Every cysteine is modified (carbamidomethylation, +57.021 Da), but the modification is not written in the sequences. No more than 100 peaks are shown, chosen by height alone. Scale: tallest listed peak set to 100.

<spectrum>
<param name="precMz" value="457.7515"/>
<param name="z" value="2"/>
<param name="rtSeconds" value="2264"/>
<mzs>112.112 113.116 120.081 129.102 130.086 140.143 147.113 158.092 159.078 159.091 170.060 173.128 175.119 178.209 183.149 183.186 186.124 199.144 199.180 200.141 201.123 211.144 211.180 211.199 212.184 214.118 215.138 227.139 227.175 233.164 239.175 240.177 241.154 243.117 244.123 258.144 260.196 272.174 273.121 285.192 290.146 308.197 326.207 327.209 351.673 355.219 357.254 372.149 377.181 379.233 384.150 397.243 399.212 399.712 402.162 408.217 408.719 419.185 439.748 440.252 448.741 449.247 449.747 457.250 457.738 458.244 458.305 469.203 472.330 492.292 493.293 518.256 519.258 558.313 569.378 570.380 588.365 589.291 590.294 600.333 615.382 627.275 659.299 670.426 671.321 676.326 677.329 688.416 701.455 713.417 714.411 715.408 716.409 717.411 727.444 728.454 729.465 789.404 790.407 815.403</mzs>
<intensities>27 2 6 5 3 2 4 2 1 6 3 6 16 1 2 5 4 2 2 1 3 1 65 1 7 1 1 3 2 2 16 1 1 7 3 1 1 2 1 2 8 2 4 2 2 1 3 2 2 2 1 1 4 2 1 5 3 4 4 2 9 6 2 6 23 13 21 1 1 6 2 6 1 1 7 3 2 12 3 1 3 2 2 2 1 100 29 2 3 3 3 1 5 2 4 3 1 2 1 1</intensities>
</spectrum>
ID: [+26.0157]-VLSAVEDR
Match confidence: highly likely, 85%
Calculated mass: 913.4869 Da
Precursor error: +1.7 ppm
Share of listed intensity explained: 55%
Backbone bonds with an ion: 7 of 7
Neutral mass: 913.488 Da
Peak annotations: 158.092 [y1-17], 159.078 [internal SA], 173.128 [internal LS-28], 175.119 [y1], 201.123 [internal LS], 211.180 [a2], 212.184 [a2 13C], 239.175 [b2], 240.177 [b2 13C], 258.144 [internal SAV], 273.121 [y2-17], 290.146 [y2], 308.197 [b3-18], 326.207 [b3], 327.209 [b3 13C], 379.233 [b4-18], 397.243 [b4], 402.162 [y3-17], 419.185 [y3], 448.741 [p-18^2+], 449.247 [p-18^2+ 13C], 449.747 [p-18^2+ 13C2], 518.256 [y4], 519.258 [y4 13C], 589.291 [y5], 590.294 [y5 13C], 659.299 [y6-17], 676.326 [y6], 677.329 [y6 13C], 789.404 [y7], 790.407 [y7 13C]

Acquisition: The sample: run type: standard; material: synthetic tryptic peptide pool. Fragmentation: HCD; instrument: Orbitrap Fusion ETD. No biological sample was used; the peptides were synthesised.